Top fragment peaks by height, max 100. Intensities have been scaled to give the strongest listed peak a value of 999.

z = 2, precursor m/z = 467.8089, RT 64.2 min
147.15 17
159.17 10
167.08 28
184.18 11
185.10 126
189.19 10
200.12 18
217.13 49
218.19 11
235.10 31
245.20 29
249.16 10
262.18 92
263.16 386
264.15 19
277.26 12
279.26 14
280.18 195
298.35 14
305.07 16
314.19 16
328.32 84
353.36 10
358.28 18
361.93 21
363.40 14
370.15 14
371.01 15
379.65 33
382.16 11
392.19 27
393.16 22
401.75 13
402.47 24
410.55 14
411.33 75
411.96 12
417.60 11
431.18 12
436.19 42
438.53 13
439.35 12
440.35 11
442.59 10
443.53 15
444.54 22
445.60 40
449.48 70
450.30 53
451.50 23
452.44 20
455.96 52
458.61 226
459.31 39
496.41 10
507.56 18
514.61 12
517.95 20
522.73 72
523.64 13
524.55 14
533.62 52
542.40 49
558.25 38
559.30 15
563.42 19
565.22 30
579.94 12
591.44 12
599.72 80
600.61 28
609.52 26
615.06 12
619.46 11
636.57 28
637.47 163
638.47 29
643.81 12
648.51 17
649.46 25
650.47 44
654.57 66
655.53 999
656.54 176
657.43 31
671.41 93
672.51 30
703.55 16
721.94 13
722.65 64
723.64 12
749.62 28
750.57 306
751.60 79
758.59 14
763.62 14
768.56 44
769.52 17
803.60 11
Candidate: LR[Label:13C(6)15N(4)]PFLLR[Label:13C(6)15N(4)] 0.98
Chemical formula: C32[13C]12H75N5[15N]8O8 | Share of listed intensity explained: 58% | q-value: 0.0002 | Protein: Uncharacterized protein (NWMN_0807, A0A0H3K7R0) | Location: 19-25 | Taxon: Staphylococcus aureus | Observed mass: 933.603 Da
Explained peaks:
| m/z | ion |
|---|---|
| 167.08 | y1-H2O+ |
| 185.10 | y1+ |
| 262.18 | b2-H2O+ |
| 263.16 | b2-NH3+ or b4++ |
| 280.18 | b2+ |
| 328.32 | y5++ |
| 411.33 | y3+ |
| 458.61 | precursor-H2O++ |
| 637.47 | b5+ |
| 655.53 | y5+ |
| 656.54 | y5+ isotope |
| 750.57 | b6+ |
| 751.60 | b6+ isotope |

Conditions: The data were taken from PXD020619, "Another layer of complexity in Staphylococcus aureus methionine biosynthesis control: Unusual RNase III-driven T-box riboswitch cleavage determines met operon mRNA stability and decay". The biological material was derived from Staphylococcus aureus subsp. aureus str. Newman. The protease here was trypsin. The technique used to fragment the peptides was CID. Fragment tolerance: 0.5 m/z.